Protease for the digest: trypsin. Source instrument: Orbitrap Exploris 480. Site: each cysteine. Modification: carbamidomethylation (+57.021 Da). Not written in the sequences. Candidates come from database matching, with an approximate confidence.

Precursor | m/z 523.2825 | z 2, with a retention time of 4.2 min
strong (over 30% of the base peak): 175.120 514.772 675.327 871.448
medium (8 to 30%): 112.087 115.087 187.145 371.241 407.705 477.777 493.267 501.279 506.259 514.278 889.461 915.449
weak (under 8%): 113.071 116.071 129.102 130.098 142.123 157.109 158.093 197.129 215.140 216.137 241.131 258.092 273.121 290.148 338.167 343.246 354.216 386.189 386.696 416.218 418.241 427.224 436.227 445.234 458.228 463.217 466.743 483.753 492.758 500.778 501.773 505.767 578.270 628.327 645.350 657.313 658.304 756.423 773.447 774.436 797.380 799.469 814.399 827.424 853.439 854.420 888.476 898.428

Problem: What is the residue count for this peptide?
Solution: 8 residues.

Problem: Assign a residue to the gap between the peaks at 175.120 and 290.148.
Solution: The spacing comes out at 115.028. That corresponds to aspartate (D), residue mass 115.027.

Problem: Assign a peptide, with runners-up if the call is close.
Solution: {"LTRPCKDR": "99%"}

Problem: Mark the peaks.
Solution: 175.120 y1, 514.772 precursor-NH3(2+), 871.448 b7, 675.327 y5, 514.278 precursor-H2O(2+), 371.241 b3, 112.087 Imm-R-NH3, 915.449 y7-NH3, 187.145 a2, 407.705 y6-NH3(2+), 458.228 y7-NH3(2+), 658.304 y5-NH3, 338.167 y5(2+), 814.399 y6-NH3, 215.140 b2, 756.423 b6, 416.218 y6(2+), 854.420 b7-NH3, 466.743 y7(2+), 157.109 y1-H2O, 436.227 b7(2+), 343.246 a3, 158.093 y1-NH3, 290.148 y2, 853.439 b7-H2O, 657.313 y5-H2O, 354.216 b3-NH3, 578.270 y4, 273.121 y2-NH3, 197.129 b2-H2O, 386.189 int PCK, 628.327 b5, 258.092 int PC, 427.224 b7-H2O(2+), 418.241 y3